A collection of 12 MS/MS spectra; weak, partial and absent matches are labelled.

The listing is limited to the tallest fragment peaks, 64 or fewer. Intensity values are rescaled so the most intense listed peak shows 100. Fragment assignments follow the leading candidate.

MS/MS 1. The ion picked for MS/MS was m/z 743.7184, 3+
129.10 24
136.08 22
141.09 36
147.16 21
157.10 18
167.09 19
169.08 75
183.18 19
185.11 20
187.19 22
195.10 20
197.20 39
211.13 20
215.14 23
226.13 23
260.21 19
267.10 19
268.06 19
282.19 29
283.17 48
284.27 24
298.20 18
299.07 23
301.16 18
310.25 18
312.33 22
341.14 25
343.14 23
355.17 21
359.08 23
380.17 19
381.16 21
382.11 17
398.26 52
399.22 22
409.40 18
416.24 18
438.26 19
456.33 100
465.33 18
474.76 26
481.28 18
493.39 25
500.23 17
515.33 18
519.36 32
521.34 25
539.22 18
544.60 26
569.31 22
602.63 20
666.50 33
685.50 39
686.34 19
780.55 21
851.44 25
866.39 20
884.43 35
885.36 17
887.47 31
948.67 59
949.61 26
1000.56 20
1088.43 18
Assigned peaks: 129.10 is y1-18, 147.16 is y1, 260.21 is y2, 359.08 is b4-98 or y3, 456.33 is y4, 500.23 is b10-98^2, 569.31 is y5, 666.50 is y6, 685.50 is b6, 686.34 is b6 M+1, 780.55 is y7, 851.44 is y8, 948.67 is y9, 949.61 is y9 M+1, 1000.56 is b9
Best candidate: TSST[Phospho]DLSDIPALPANPIPVIK [toss-up]; else TSSTDLS[Phospho]DIPALPANPIPVIK [long shot]; else TS[Phospho]STDLSDIPALPANPIPVIK [long shot]; else TSS[Phospho]TDLSDIPALPANPIPVIK [long shot]
Positional isomers that this scan does not fully resolve.
Measured neutral mass: 2228.133 Da

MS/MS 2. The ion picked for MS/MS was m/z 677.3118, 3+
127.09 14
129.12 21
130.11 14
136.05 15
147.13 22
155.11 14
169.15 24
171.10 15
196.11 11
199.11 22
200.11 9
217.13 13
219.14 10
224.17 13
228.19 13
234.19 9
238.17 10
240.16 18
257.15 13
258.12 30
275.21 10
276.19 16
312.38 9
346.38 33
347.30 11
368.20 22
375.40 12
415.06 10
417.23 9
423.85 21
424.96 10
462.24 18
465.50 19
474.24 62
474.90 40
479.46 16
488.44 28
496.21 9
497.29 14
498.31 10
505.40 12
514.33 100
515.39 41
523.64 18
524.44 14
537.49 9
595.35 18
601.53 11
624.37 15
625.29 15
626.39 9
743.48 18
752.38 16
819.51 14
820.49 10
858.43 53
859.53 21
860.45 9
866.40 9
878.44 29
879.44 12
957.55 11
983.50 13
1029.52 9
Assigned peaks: 147.13 is y1, 171.10 is a2, 199.11 is b2, 228.19 is a3, 238.17 is b3-18, 257.15 is y2-18, 258.12 is y2-17 or y5^2, 275.21 is y2, 346.38 is y3, 417.23 is y4, 488.44 is b11-98^2, 497.29 is y5-17, 514.33 is y5, 515.39 is y5 M+1, 595.35 is b13-98^2, 624.37 is b7, 743.48 is y7, 752.38 is b8, 858.43 is y8, 859.53 is y8 M+1, 878.44 is b18^2 or b10-98, 957.55 is y9
Best candidate: TPGPPSSQGS[Phospho]PVDTQPAAQK [toss-up]; else TPGPPSS[Phospho]QGSPVDTQPAAQK [long shot]; else TPGPPS[Phospho]SQGSPVDTQPAAQK [long shot]; else T[Phospho]PGPPSSQGSPVDTQPAAQK [long shot]
Positional isomers that this scan does not fully resolve.
Measured neutral mass: 2028.914 Da

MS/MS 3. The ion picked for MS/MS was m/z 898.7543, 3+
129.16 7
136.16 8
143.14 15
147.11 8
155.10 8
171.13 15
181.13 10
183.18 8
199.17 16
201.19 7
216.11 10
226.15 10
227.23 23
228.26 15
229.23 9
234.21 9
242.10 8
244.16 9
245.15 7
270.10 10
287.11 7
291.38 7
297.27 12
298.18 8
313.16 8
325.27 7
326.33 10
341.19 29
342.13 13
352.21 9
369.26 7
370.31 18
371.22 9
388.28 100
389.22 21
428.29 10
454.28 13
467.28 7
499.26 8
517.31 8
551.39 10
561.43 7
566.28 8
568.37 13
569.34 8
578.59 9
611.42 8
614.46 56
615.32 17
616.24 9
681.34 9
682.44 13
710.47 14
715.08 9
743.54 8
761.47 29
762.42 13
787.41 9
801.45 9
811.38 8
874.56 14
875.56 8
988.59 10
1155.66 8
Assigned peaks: nothing assigned
Best candidate: none found
Measured neutral mass: 2693.241 Da

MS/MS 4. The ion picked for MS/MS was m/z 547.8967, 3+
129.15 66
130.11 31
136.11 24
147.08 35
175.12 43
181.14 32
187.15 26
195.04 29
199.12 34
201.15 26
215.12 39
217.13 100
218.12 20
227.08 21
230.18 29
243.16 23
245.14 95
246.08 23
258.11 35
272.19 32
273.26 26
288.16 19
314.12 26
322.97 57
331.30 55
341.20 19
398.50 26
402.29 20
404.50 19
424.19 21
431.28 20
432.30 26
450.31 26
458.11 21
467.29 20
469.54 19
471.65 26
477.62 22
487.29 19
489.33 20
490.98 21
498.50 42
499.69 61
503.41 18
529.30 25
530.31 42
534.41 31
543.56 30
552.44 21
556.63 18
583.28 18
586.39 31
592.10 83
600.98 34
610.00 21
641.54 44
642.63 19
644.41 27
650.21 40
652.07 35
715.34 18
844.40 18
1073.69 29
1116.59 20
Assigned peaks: 175.12 is y1, 217.13 is a2, 227.08 is b2-18, 245.14 is b2, 322.97 is y5^2, 331.30 is y2, 431.28 is a4, 499.69 is b9^2, 529.30 is y4-18, 530.31 is b5, 543.56 is y10-98^2, 583.28 is b6-18 or y10-18^2, 592.10 is y10^2, 600.98 is y11-98^2, 644.41 is y5, 650.21 is y11^2
Best candidate: DEVDAAEST[Phospho]PTDRR [toss-up]; else DEVDAAES[Phospho]TPTDRR [toss-up]
Positional isomers that this scan does not fully resolve.
Measured neutral mass: 1640.668 Da

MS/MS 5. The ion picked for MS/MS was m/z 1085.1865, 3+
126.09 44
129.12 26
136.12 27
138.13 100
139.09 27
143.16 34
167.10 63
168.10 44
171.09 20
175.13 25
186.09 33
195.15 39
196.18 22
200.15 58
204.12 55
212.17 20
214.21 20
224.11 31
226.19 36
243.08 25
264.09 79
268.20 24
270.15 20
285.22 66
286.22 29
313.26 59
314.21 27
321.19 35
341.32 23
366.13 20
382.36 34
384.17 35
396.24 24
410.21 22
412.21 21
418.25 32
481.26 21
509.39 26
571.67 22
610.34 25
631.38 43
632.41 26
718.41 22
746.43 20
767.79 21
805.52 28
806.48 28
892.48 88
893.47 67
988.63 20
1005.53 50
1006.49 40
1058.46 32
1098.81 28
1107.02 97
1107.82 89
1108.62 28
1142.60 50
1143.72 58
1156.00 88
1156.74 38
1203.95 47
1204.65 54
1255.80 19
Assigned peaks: nothing assigned
Best candidate: none found
Measured neutral mass: 3252.538 Da

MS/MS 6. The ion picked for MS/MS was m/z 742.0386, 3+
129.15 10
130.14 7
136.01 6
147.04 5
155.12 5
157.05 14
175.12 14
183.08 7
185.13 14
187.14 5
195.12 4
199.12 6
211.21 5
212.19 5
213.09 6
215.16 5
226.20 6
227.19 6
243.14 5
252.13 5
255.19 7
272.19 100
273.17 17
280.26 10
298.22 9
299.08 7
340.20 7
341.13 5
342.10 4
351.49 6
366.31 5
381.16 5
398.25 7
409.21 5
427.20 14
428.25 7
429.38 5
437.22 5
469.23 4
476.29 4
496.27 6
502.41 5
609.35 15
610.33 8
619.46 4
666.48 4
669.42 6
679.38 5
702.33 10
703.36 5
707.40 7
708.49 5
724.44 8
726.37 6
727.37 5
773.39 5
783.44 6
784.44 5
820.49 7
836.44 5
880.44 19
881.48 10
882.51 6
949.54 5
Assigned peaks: 157.05 is a2 or y1-18, 175.12 is y1, 185.13 is b2, 255.19 is y2-17, 272.19 is y2, 280.26 is b3-18, 298.22 is b3, 409.21 is b4-18, 427.20 is b4, 669.42 is y7, 783.44 is y9, 836.44 is b8-18, 880.44 is y10, 881.48 is y10 M+1, 949.54 is b9-18
Best candidate: SPLELGEKLS[Phospho]PLPGGPGAGDPR [very likely]
Chemical formula: C94H155N26O34P | Error: +0.1 ppm | Measured neutral mass: 2223.094 Da | Stretches of unproven order: S1-P2, L5-L12, P16-D20

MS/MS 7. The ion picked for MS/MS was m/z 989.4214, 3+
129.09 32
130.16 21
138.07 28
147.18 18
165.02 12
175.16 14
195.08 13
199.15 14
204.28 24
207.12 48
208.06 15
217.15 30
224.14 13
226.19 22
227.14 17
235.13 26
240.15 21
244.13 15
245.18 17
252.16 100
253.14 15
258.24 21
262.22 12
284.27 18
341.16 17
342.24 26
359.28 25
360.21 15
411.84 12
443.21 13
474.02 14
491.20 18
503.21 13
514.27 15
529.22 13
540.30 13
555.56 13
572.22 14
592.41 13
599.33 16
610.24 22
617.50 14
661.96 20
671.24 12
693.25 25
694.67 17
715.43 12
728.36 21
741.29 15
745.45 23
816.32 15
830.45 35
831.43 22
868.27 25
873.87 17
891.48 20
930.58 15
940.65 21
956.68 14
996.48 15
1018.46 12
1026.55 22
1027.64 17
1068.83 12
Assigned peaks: nothing assigned
Best candidate: unassigned
Measured neutral mass: 2965.242 Da

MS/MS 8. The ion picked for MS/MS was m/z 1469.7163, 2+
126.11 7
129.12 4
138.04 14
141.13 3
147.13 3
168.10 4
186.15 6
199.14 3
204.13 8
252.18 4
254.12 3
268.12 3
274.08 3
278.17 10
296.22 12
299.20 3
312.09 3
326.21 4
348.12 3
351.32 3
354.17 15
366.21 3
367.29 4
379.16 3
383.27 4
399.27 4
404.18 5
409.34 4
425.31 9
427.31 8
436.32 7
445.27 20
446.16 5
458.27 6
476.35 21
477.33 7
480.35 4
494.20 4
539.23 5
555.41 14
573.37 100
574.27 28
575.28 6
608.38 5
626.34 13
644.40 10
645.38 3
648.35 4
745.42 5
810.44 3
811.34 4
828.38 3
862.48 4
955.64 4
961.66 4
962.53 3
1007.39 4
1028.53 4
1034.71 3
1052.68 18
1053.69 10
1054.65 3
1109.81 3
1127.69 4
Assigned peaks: 129.12 is y1-18, 147.13 is y1, 278.17 is y2, 326.21 is a3, 354.17 is b3, 379.16 is y3, 425.31 is b4, 458.27 is y4-18, 476.35 is y4, 477.33 is y4 M+1, 539.23 is b5, 555.41 is y5-18, 573.37 is y5, 574.27 is y5 M+1, 608.38 is b6-18, 626.34 is b6, 644.40 is y6, 645.38 is y6 M+1, 745.42 is y7, 810.44 is b8-18, 811.34 is b8-17, 828.38 is b8, 955.64 is y9, 1028.53 is b10, 1034.71 is y10-18, 1052.68 is y10, 1053.69 is y10 M+1
Best candidate: [Gln->pyro-Glu]-QELANSSDVTLPDRPLS[Phospho]PPLTAPPTMK [near certain]
Chemical formula: C125H205N32O45PS | Error: -0.5 ppm | Measured neutral mass: 2937.418 Da | Stretches of unproven order: Q1-L3, S7-D8, V9-T10, L11-S17, P19-L20

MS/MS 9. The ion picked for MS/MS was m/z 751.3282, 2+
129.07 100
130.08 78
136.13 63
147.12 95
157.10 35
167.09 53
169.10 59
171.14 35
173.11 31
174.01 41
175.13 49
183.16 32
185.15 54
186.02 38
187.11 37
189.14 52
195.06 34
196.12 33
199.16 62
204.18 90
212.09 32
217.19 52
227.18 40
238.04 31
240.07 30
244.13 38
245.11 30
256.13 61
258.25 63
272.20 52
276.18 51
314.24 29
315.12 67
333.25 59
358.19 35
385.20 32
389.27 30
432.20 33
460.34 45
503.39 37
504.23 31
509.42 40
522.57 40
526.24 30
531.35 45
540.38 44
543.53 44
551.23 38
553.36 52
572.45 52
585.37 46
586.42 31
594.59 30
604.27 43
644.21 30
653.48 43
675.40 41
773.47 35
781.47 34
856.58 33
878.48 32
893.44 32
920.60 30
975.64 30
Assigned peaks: 147.12 is y1, 189.14 is a2, 217.19 is b2, 276.18 is y2, 389.27 is y3, 460.34 is y4, 509.42 is y9^2, 531.35 is y5, 594.59 is y11-98^2, 773.47 is y7, 920.60 is y8
Best candidate: DTTS[Phospho]PM[Oxidation]ELAALEK [very likely]
Chemical formula: C59H101N14O27PS | Error: -0.0 ppm | Measured neutral mass: 1500.642 Da | Stretches of unproven order: D1-T2, T3-S4, E7-L8

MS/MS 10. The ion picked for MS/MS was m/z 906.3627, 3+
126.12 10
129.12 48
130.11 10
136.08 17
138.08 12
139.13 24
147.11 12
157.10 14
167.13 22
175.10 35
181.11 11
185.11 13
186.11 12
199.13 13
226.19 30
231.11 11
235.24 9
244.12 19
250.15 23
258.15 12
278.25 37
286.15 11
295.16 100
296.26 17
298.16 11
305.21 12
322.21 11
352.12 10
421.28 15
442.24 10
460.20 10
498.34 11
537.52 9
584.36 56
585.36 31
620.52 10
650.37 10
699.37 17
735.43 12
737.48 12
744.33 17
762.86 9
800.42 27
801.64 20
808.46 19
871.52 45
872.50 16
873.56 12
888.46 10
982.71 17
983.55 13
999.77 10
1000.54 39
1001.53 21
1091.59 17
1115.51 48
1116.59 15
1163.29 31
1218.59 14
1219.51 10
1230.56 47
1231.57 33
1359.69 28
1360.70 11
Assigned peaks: 136.08 is Y immonium, 167.13 is b2-18, 175.10 is y1, 185.11 is b2, 295.16 is b3-18, 305.21 is y2-17, 322.21 is y2, 352.12 is b4-18, 421.28 is y3, 584.36 is y4, 699.37 is y5, 744.33 is b14^2 or y12^2, 800.42 is y6, 871.52 is y7, 872.50 is y7 M+1, 1000.54 is y8, 1001.53 is y8 M+1, 1115.51 is y9, 1116.59 is y9 M+1, 1230.56 is y10, 1231.57 is y10 M+1, 1359.69 is y11, 1360.70 is y11 M+1
Best candidate: SPQGSS[Phospho]ESTSSDKEDDEATDYVFR [long shot]; else S[Phospho]PQGSSESTSSDKEDDEATDYVFR [long shot]; else SPQGS[Phospho]SESTSSDKEDDEATDYVFR [long shot]; else SPQGSSES[Phospho]TSSDKEDDEATDYVFR [long shot]
Positional isomers that this scan does not fully resolve.
Measured neutral mass: 2716.066 Da

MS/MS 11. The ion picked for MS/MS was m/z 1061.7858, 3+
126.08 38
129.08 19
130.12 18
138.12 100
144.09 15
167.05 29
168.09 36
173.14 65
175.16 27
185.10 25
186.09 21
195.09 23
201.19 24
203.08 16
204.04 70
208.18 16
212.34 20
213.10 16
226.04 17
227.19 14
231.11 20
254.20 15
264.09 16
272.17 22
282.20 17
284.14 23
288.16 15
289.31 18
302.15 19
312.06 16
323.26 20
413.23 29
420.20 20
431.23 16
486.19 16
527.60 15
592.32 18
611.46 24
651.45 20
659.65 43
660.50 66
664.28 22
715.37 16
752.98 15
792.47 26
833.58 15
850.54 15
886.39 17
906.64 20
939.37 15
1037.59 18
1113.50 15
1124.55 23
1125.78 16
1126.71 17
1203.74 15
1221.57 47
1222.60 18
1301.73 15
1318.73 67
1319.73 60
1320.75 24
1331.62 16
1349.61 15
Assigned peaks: nothing assigned
Best candidate: not identified
Measured neutral mass: 3182.336 Da

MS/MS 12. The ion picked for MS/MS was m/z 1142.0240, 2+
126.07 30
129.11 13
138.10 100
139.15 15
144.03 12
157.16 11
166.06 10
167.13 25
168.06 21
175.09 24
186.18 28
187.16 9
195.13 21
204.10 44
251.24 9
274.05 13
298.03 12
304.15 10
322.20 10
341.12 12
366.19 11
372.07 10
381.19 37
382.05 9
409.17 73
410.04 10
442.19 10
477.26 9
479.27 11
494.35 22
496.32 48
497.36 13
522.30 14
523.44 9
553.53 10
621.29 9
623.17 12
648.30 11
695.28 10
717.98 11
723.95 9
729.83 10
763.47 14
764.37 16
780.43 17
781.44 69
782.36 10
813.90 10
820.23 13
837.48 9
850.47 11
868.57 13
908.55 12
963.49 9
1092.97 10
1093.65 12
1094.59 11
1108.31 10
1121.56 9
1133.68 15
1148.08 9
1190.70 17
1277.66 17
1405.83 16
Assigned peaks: 157.16 is y1-18, 175.09 is y1, 381.19 is a4 or y3-18, 409.17 is b4, 410.04 is b4 M+1, 479.27 is y4-17, 494.35 is a5, 496.32 is y4, 497.36 is y4 M+1, 522.30 is b5, 723.95 is y14^2, 764.37 is y7-17, 780.43 is b7, 781.44 is y7, 782.36 is y7 M+1, 837.48 is b8, 850.47 is y8-98, 908.55 is b9, 963.49 is y9-98, 1092.97 is prec-98^2, 1190.70 is y12-98, 1277.66 is y13-98, 1405.83 is y15-98
Best candidate: DVGHLEEGASGGLLS[Phospho]PSTPHSR [very likely]; else DVGHLEEGAS[Phospho]GGLLSPSTPHSR [long shot]
Positional isomers that this scan does not fully resolve.
Chemical formula: C92H148N29O37P | Error: +0.3 ppm | Measured neutral mass: 2282.033 Da | Stretches of unproven order: D1-H4, S10-S15, P16-T18, P19-S21

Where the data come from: Sample: Mus musculus. Data acquired on Orbitrap Fusion Lumos. Fragment masses are of low resolution, good to about 0.5 m/z.